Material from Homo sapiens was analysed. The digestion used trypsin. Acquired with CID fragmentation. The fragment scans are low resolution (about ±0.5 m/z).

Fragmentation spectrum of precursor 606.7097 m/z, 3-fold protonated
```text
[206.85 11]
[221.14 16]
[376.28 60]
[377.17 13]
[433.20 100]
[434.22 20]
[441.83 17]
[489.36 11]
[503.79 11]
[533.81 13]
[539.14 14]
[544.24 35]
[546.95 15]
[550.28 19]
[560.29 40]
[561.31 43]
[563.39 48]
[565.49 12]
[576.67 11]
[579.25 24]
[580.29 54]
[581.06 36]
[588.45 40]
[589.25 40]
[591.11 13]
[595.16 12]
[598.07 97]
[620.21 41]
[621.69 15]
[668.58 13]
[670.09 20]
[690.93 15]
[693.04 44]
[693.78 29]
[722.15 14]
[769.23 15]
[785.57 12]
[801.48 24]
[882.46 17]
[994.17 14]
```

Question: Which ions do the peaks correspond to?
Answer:
y1: 376.28
y2: 433.20
y3: 580.29
b5: 769.23
b6: 882.46
b6^2: 441.83
b8^2: 563.39
b9^2: 620.21
b10^2: 693.78
y1+i: 377.17
y2+i: 434.22

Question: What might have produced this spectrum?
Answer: [TMT6plex]-ELVVVLNELFGK[TMT6plex]
Certainty: 0.99

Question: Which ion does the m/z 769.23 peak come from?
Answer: The peak at m/z 769.23 is assigned to b5, which represents the first 5 residues (ELVVV), charge 1+.

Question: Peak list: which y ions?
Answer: y1, y2 and y3.

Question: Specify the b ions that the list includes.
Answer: b5, b6, b8, b9 and b10.

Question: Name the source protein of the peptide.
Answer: Adenylate cyclase type 7 (ADCY7, P51828), residues 299 to 310.